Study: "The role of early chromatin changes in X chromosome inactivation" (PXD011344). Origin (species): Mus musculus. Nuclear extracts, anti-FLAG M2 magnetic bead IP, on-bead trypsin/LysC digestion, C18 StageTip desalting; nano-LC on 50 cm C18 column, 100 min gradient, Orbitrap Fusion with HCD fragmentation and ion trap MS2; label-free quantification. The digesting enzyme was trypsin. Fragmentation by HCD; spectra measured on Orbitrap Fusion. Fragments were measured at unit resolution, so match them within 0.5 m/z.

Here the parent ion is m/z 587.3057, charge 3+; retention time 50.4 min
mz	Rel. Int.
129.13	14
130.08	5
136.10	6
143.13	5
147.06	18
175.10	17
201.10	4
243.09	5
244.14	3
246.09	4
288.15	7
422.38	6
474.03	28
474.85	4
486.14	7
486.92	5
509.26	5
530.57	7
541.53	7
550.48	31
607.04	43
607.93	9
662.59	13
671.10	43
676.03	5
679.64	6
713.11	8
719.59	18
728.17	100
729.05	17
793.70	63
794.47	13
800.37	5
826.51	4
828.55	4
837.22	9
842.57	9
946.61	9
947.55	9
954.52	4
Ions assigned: a2 147.06, y1 or b2 175.10, b3-H2O 288.15, y6 2+ 422.38, y8 2+ 550.48, y9 2+ 607.04, y10-NH3 2+ 662.59, y10 2+ 671.10, y11 2+ 728.17, y12 2+ or b13 2+ 793.70, y6-NH3 826.51, y13 2+ 837.22, y7-NH3 954.52
Likeliest peptide: SSMNQLQQWVNLRR
How sure: 99%
Runners-up: none
Modifications: none
Theoretical neutral mass: 1758.8948 Da
Mass error: +0.3 ppm
Intensity explained: 62%
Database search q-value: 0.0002
Protein match: Pleckstrin homology domain-containing family A member 6 (Plekha6, Q7TQG1)
Residues: 313-326
Taxon: Mus musculus
Measured neutral mass: 1758.895 Da